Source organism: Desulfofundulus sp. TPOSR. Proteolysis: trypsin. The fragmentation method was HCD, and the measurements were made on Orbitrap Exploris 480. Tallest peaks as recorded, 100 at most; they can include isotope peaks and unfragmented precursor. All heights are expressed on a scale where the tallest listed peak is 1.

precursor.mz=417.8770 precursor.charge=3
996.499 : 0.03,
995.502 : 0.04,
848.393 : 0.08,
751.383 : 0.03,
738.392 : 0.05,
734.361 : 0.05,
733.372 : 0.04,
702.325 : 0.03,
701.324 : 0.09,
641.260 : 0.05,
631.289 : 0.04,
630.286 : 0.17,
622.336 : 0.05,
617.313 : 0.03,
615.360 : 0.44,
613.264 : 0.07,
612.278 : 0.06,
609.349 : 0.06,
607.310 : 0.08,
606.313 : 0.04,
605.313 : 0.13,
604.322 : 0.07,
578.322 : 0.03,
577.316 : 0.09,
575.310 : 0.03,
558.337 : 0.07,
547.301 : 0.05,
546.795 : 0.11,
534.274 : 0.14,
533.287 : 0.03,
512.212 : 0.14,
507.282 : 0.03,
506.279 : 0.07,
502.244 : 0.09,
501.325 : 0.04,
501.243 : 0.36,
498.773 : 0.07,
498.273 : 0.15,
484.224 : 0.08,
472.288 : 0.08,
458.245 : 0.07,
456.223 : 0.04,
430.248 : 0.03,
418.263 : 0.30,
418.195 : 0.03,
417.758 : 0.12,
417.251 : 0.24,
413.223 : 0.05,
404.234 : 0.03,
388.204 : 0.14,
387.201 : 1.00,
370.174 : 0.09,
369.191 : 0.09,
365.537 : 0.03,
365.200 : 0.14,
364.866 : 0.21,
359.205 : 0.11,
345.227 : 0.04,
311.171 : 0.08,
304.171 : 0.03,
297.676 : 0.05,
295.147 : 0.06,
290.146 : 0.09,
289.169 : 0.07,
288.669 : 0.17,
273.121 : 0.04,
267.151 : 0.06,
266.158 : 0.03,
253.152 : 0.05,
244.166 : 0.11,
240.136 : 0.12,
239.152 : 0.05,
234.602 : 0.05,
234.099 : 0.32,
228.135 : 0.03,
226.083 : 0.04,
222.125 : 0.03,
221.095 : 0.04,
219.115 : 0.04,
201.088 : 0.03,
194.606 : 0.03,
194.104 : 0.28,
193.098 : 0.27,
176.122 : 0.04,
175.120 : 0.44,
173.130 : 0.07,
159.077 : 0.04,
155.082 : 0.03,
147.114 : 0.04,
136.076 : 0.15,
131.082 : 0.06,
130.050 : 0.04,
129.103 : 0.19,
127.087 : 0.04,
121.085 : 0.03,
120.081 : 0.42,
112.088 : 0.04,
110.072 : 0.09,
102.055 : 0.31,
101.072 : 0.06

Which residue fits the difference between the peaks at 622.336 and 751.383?
Between the peaks lies a gap of 129.047, matching glutamate (E), for which the residue mass is 129.043.

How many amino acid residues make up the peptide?
It contains 10 residues.

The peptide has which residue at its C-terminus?
R = arginine.

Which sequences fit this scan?
QKFFAENPDR (almost certain, 99%)

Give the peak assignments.
101.072 a1 | 102.055 Imm-E | 112.088 Imm-R-NH3 | 120.081 Imm-F | 121.085 Imm-F 13C | 175.120 y1 | 176.122 y1 13C | 194.104 y3 2+ | 194.606 y3 2+ 13C | 201.088 int. AE | 219.115 int. FA | 239.152 b2-H2O | 240.136 b2-NH3 | 267.151 b4-H2O 2+ | 273.121 y2-NH3 | 290.146 y2 | 295.147 int. FF | 369.191 y3-H2O | 370.174 y3-NH3 | 387.201 y3 | 388.204 y3 13C | 404.234 b3 | 501.243 y4 | 502.244 y4 13C | 533.287 b4-H2O | 534.274 b4-NH3 | 604.322 b5-H2O | 605.313 b5-NH3 | 606.313 b5-NH3 13C | 612.278 y5-H2O | 613.264 y5-NH3 | 622.336 b5 | 630.286 y5 | 631.289 y5 13C | 701.324 y6 | 702.325 y6 13C | 733.372 b6-H2O | 751.383 b6 | 848.393 y7